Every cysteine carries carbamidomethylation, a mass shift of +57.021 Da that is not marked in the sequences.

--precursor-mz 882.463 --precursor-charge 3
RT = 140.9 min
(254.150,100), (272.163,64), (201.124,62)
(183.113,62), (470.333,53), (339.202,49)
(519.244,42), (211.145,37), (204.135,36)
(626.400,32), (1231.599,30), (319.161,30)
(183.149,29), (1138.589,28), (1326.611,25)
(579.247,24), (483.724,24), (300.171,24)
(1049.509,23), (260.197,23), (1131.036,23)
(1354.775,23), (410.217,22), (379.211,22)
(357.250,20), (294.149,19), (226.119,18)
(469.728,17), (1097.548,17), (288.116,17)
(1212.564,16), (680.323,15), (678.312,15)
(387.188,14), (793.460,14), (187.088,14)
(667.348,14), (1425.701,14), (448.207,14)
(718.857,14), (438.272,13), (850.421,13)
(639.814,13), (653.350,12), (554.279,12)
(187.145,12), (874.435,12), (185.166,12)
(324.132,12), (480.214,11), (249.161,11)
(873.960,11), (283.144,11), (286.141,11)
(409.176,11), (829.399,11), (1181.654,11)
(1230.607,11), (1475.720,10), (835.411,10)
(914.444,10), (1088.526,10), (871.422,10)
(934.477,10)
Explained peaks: 260.197 -> y2 +LK, 187.145 -> y3^2 +L, 470.333 -> y4 +P, 793.460 -> y7 +HAD, 1181.654 -> y10 +FLQ, 201.124 -> b2 +TV, 272.163 -> b3 +A, 829.399 -> b8, 483.724 -> b9^2 +H, 519.244 -> b10^2 +A, 639.814 -> b13^2 +IAG, 1088.526 -> b20^2, 1097.548 -> y20-NH3^2, 183.113 -> b2-H2O, 254.150 -> b3-H2O, 554.279 -> b5-H2O, 324.132 -> int HAD, 379.211 -> int LQH
Candidate sequences: {"TVAYHEAGHAIAGWFLQHADPLLK": "90%"}
Modified residues: none
Formula: C124H181N33O32
Intensity explained: 40%
Source protein: AFG3-like protein spg-7 (spg-7, Q9N3T5)
Measured neutral mass: 2644.367 Da
Order not shown by the fragments: T1-V2, Y4-G8, I11-G13, F15-Q17, H18-D20, L23-K24

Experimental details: Species listed for the study: Caenorhabditis elegans and Homo sapiens. The enzyme used for digestion was trypsin. The spectra come from Q Exactive HF, and fragmentation was by HCD.